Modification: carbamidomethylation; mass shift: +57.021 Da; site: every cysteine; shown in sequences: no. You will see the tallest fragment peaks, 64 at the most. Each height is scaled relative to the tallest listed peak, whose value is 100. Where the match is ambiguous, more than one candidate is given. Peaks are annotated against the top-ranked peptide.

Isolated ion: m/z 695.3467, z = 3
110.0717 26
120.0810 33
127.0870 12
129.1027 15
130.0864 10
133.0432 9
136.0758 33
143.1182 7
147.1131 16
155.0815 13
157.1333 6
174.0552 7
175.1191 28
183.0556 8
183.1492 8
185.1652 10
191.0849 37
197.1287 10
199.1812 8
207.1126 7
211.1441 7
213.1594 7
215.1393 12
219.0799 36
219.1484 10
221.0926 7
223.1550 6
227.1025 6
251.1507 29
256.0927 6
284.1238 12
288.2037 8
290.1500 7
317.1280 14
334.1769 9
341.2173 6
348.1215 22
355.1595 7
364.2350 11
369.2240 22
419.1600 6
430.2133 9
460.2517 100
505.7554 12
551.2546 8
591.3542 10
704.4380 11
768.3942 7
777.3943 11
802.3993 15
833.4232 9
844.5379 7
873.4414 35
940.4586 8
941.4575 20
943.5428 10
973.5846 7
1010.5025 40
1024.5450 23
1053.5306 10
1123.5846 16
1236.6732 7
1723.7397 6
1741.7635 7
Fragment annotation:
mz,ion
175.1191,y1 +R
460.2517,y4 +PTS
802.3993,y7 +LND
873.4414,y8 +A
1010.5025,y9 +H
505.7554,y9^2
1123.5846,y10 +L
1236.6732,y11 +L
219.0799,b2 +M[+15.9949]A
348.1215,b3 +E
419.1600,b4 +A
155.0815,b2-CH4SO
284.1238,b3-CH4SO
355.1595,b4-CH4SO
191.0849,a2
185.1652,int(VL-CO)
213.1594,int(VL)
223.1550,int(LH-CO)
251.1507,int(LH)
317.1280,int(CGV)
364.2350,int(LLH)
430.2133,int(LCGV)
110.0717,immonium H
133.0432,immonium C(cam)
Peptide matches:
  M[+15.9949]AEALCGVLLHALNDPTSR (almost certain)
Mods: oxidation on M1 | Bond coverage: 10 of 18 | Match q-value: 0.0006

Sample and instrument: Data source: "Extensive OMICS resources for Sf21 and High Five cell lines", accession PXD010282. Organisms in this study: Spodoptera frugiperda and Trichoplusia ni. Recorded for this sample: strain: Sf21; material: cells; extract: tryptic peptides, high pH reversed-phase prefractionated; method: MaxQuant Andromeda peak list, HCD FTMS. Peptides were generated by digestion with trypsin. Peaks come from MaxQuant's processed lists, in which most multiply charged fragments are given as 1+.